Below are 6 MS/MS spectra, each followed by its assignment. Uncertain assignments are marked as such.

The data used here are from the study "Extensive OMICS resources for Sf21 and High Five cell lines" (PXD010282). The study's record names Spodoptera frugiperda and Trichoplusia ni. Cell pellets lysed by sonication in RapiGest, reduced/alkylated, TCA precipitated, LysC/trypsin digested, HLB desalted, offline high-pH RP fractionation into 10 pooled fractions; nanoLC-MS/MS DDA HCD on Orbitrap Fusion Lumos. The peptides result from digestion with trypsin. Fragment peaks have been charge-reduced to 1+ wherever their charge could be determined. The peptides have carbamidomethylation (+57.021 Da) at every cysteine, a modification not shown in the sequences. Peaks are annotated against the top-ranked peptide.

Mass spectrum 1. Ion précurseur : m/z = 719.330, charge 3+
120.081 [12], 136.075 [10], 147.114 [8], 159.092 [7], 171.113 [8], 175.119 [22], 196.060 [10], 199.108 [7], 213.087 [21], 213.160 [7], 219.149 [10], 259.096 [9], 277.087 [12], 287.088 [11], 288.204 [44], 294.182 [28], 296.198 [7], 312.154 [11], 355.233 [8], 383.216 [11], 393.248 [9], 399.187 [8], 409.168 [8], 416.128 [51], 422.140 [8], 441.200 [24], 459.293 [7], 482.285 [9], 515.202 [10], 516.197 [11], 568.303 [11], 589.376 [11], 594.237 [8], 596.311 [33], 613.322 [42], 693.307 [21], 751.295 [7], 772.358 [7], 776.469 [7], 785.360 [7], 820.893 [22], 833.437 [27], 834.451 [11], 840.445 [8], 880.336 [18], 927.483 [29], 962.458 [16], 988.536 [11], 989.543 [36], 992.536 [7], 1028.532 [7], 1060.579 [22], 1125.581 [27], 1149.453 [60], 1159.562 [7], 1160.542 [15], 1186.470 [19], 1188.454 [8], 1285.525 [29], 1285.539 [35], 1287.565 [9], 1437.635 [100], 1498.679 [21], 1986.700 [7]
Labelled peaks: immonium F (120.081), immonium Y (136.075), y1 (147.114), b2-CH4SO (213.087), b2 (277.087), y2 (294.182), y3 (393.248), b3-H2O (422.140), y5 (589.376), b6 (751.295), y7 (833.437), b7 (880.336), y10-H2O (1159.562), y10-NH3 (1160.542)
Ranking:
1. EM(+15.99)YPDVEVNTEDEPVVFK: strong, 90%
Mods: oxidation on M2
Bonds covered: 8 of 17
Measured neutral mass: 2154.968 Da

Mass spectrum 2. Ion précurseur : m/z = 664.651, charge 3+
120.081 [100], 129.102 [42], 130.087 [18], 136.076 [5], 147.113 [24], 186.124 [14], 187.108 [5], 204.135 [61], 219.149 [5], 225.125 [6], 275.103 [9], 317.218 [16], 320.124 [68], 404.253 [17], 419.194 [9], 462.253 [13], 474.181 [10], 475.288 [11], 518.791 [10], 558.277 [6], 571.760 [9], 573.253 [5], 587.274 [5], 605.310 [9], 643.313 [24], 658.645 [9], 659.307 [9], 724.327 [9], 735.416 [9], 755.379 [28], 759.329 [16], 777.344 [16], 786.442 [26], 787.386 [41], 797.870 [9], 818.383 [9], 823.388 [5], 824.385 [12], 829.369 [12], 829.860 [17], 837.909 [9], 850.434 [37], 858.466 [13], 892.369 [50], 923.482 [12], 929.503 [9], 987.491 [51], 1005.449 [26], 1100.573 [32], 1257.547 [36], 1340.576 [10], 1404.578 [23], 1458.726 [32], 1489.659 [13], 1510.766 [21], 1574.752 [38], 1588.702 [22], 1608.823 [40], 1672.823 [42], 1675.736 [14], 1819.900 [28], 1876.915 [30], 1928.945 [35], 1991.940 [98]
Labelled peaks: immonium F (120.081), y1-H2O (129.102), y1-NH3 (130.087), y1 (147.113), y2-H2O (186.124), y2-NH3 (187.108), y2 (204.135), y3 (317.218), b3 (320.124), y4 (404.253), b4 (419.194), internal DKDD (474.181), y5 (475.288), y15+++ (558.277), b10++ (571.760), precursor-H2O+++ (658.645), y7 (735.416), y14-CH4SO++ (755.379), b13++ (759.329), b7 (777.344), y8-CH4SO (786.442), y14++ (787.386), b15-H2O++ (829.369), b15-NH3++ (829.860), y8 (850.434), b8 (892.369), y9 (987.491), b9 (1005.449), y10 (1100.573), b11 (1257.547), b12-CH4SO (1340.576), b12 (1404.578), y13 (1458.726), b14 (1588.702), y15-CH4SO (1608.823), y15 (1672.823), b15 (1675.736), y16 (1819.900), y17 (1876.915), precursor (1991.940)
Ranking:
1. DGFVDKDDLHDM(+15.99)LASLGK: very strong, 99%
Mods: oxidation on M12
Bonds covered: 16 of 17
Measured neutral mass: 1990.931 Da

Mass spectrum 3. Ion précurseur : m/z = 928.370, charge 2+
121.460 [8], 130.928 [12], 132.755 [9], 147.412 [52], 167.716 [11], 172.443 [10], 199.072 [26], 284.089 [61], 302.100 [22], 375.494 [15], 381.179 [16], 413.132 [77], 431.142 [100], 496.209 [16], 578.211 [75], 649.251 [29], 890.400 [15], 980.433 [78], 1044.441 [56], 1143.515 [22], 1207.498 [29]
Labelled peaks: b3-H2O (284.089), b3 (302.100), y3 (381.179), b4-H2O (413.132), b4 (431.142), y4 (496.209), b5 (578.211), b6 (649.251), y10-CH4SO (980.433), y10 (1044.441), y11 (1207.498)
Ranking:
1. (+42.01)-GDSEFAYGSSMSVDSM(+15.99)K: strong, 90%
Mods: acetylation on the N-terminus and oxidation on M16
Bonds covered: 7 of 16
Measured neutral mass: 1854.725 Da

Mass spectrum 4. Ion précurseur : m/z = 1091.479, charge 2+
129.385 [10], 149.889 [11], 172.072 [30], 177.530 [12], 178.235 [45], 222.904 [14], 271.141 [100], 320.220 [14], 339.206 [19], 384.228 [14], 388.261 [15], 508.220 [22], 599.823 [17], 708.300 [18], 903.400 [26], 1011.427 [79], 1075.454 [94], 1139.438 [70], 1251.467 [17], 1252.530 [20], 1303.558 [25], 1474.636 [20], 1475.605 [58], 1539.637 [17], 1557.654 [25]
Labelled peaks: b2 (172.072), b3 (271.141), b4 (384.228), y4 (508.220), y6 (708.300), y9-CH4SO (903.400), y11-CH4SO (1075.454), y12 (1252.530), y15-CH4SO (1474.636)
Ranking:
1. GNVLLM(+15.99)GDNIGDAGMAEGM(+15.99)ER: strong, 90%
Mods: oxidation on M6 and oxidation on M19
Bonds covered: 6 of 20
Measured neutral mass: 2180.943 Da

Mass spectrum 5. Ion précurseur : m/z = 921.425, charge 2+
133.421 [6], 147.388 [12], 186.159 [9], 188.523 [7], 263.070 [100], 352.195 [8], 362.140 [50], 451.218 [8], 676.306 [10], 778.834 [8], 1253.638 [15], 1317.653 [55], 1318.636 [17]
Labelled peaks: b2 (263.070), b3 (362.140), y12 (1317.653)
Ranking:
1. DM(+15.99)VYPTDNNAIAM(+15.99)VQK: weak, 60%
Measured neutral mass: 1840.835 Da

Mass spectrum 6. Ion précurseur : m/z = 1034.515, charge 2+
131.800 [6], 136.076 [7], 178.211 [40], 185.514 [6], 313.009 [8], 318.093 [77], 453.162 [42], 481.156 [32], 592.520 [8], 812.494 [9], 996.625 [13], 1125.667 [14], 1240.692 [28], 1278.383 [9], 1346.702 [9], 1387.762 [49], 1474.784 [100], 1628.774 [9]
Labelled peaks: immonium Y (136.076), b3 (318.093), a4 (453.162), b4 (481.156), y7 (812.494), y9 (996.625), y10 (1125.667), y11 (1240.692), y12 (1387.762), y13 (1474.784)
Ranking:
1. SDDYISFDEAIARPIIDK: strong, 90%
Mods: none
Bonds covered: 8 of 17
Measured neutral mass: 2067.015 Da